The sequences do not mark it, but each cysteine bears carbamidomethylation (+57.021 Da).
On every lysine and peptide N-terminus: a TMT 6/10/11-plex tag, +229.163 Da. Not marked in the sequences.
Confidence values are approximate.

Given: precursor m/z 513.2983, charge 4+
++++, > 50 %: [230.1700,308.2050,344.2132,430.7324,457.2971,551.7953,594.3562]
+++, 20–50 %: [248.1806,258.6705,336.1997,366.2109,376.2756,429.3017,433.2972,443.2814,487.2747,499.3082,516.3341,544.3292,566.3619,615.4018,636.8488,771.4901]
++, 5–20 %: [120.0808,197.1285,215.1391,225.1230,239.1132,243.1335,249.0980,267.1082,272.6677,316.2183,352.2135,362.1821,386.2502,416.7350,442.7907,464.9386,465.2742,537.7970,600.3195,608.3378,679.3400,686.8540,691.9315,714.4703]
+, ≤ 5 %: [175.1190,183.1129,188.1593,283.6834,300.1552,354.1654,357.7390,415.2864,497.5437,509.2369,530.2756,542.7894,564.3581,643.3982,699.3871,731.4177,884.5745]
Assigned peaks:
y_1 376.2756
y_2 433.2972
b_1 344.2132
b_2 457.2971
b_3 594.3562
b_4 731.4177
b_4^2+ 366.2109
b_5^2+ 430.7324
b_6^2+ 487.2747
b_7^2+ 551.7953
b_8^2+ 608.3378
b_9^2+ 636.8488
y_2-H2O 415.2864
y_3-CH4SO 516.3341
y_4-CH4SO 615.4018
y_5-CH4SO 714.4703
y_6-CH4SO 771.4901
y_7-CH4SO 884.5745
b_7-H2O^2+ 542.7894
a_1 316.2183
a_2 429.3017
a_3 566.3619
internal EL-CO 215.1391
internal EL-H2O 225.1230
internal HE-CO 239.1132
internal EL 243.1335
internal HE-H2O 249.0980
internal HE 267.1082
internal ELG 300.1552
internal HELE 509.2369
intact tag 230.1700
Peptide matches: {"NLHHELELGVVM[Oxidation]GK": 0.90}
Formula: C85[13C]8H154N22[15N]2O25S
Monoisotopic mass: 2049.1447 Da
Precursor mass error: +9.5 ppm
Backbone bonds with an ion: 11 of 13
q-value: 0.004
From protein: Oxaloacetate tautomerase FAHD1, mitochondrial (FAHD1, Q6P587)
Location: 64-77
Taxon: Homo sapiens
Measured neutral mass: 2049.164 Da

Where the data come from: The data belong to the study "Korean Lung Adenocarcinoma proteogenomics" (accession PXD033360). Material from Homo sapiens was analysed. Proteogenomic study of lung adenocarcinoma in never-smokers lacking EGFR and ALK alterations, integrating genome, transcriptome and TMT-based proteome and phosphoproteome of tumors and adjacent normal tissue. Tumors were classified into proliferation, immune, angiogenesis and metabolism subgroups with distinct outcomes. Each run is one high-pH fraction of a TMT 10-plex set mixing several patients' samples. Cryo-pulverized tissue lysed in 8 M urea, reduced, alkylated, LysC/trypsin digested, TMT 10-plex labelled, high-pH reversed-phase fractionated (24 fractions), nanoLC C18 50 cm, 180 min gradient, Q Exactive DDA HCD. The digesting enzyme was trypsin. Fragment spectra were generated by HCD and measured on Q Exactive.